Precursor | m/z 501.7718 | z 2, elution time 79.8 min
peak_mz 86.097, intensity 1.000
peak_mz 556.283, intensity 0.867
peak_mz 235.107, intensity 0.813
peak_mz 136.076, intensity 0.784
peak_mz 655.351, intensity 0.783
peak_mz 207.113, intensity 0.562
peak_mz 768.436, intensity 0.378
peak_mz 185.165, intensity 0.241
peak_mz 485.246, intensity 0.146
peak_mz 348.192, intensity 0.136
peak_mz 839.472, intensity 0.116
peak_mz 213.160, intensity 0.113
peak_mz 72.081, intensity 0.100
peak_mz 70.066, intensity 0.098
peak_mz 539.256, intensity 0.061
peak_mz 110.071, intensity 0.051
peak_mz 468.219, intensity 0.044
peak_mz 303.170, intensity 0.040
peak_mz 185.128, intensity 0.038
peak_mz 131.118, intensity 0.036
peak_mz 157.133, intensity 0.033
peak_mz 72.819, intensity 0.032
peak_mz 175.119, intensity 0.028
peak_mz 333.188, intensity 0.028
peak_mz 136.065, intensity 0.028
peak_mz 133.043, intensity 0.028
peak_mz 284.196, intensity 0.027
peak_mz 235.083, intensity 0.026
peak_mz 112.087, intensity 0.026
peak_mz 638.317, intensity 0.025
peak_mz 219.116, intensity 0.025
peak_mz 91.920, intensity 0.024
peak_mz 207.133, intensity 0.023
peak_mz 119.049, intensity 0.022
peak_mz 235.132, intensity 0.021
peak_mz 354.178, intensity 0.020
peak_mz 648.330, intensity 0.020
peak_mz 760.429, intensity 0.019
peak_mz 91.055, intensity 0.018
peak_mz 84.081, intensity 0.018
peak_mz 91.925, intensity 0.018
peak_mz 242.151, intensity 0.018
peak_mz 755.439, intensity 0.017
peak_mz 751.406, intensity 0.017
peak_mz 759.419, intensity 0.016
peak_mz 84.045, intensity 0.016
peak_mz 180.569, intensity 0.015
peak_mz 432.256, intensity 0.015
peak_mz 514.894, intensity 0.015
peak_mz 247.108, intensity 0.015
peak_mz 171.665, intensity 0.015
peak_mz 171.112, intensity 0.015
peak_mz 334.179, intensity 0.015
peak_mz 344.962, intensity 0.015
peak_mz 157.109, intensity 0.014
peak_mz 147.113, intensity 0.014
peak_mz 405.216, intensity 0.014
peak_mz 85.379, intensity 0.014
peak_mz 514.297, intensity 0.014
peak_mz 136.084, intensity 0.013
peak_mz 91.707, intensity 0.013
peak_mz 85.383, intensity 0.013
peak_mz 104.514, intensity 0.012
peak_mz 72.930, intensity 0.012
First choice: YAIVAND[Dehydrated]VR
Match confidence: high, 85%
Lower-ranked matches: something else [very low, 15%]
Elemental formula: C45H71N13O13; Monoisotopic mass: 1001.5294 Da; Mass error: -0.4 ppm; Explained intensity: 88%; Backbone bonds with an ion: 6 of 8; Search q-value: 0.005; Observed mass: 1001.529 Da
Explained peaks: [(72.081, "immonium V"), (86.097, "immonium L/I"), (112.087, "immonium R-17"), (136.076, "immonium Y"), (157.109, "y1-18"), (157.133, "int AI-28"), (171.112, "int VA"), (175.119, "y1"), (185.128, "int AI"), (185.165, "int IV-28"), (207.113, "a2"), (213.160, "int IV"), (235.107, "b2"), (284.196, "int AIV"), (348.192, "b3"), (354.178, "y3-17"), (468.219, "y4-17"), (485.246, "y4"), (539.256, "y5-17"), (556.283, "y5"), (655.351, "y6"), (751.406, "y7-17"), (768.436, "y7"), (839.472, "y8")]

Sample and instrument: Proteolysis was carried out with trypsin. Mass spectrometer: Q Exactive. Fragmentation method: HCD.